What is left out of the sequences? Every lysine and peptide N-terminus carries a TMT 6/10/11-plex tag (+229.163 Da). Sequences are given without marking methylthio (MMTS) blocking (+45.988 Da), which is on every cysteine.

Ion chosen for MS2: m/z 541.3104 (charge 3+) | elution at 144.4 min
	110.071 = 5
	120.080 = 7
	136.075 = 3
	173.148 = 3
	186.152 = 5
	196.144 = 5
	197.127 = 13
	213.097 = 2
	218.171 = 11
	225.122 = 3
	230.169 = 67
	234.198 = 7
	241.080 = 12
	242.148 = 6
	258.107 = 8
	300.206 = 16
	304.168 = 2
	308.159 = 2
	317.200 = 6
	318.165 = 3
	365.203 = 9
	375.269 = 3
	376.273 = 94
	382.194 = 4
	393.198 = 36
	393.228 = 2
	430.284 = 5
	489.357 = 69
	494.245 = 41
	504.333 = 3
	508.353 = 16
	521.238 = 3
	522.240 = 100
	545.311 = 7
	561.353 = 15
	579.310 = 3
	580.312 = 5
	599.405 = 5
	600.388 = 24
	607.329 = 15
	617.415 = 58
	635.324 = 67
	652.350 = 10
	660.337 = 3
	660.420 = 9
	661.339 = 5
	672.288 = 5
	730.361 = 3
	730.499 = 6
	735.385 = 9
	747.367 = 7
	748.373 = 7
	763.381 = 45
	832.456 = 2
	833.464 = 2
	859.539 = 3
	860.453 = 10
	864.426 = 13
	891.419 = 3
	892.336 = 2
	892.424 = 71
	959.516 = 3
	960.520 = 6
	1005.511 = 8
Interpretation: EFEQEIQLK
How sure: tentative
Alternative assignments: EFEQIEQLK (speculative)
These differ by one swap of neighbours.
Neutral mass: 1620.909 Da
Labelled peaks under the best match:
376.273  y1
489.357  y2
617.415  y3
730.499  y4
859.539  y5
635.324  b3
763.381  b4
892.424  b5
1005.511  b6
599.405  y3-H2O
600.388  y3-NH3
607.329  a3
735.385  a4
864.426  a5
242.148  int(IQ)
258.107  int(EQ)
120.080  immonium F
230.169  whole tag

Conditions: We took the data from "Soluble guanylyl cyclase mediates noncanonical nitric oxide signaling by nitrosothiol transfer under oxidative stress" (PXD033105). Organisms in this study: Mus musculus and Rattus norvegicus. Proteins digested with trypsin, TMT 10-plex labelled, pooled, high-pH RP fractionated; biotinylated (formerly S-nitrosated) peptides enriched by avidin affinity; nano-LC C18 on Orbitrap, data-dependent CID MS/MS. The protein sample was treated with trypsin for digestion. Instrument | Q Exactive HF.